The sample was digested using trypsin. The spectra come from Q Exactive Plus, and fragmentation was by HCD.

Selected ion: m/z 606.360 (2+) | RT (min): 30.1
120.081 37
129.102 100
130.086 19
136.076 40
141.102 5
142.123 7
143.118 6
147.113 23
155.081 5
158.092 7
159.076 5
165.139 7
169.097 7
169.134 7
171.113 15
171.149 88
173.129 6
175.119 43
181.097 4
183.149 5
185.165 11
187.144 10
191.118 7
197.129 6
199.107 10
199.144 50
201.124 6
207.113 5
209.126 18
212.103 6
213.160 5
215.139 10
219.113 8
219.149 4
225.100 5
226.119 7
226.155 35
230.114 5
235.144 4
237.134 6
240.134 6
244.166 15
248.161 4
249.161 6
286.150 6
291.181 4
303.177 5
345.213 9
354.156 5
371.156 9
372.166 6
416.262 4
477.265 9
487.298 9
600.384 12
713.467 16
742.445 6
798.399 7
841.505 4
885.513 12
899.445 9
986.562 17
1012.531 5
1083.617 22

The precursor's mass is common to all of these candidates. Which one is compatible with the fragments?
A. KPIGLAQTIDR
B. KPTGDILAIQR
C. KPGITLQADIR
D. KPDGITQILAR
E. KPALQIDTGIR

B

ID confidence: near certain, 99%
Fragment ions: y1 at 175.119, b2 at 226.155, y10 at 1083.617, b2-NH3 at 209.126, y9 at 986.562, y6 at 713.467, y8 at 885.513, y5 at 600.384, internal PTGD at 371.156, y4 at 487.298, y1-NH3 at 158.092, y2-NH3 at 286.150, y2 at 303.177, y3 at 416.262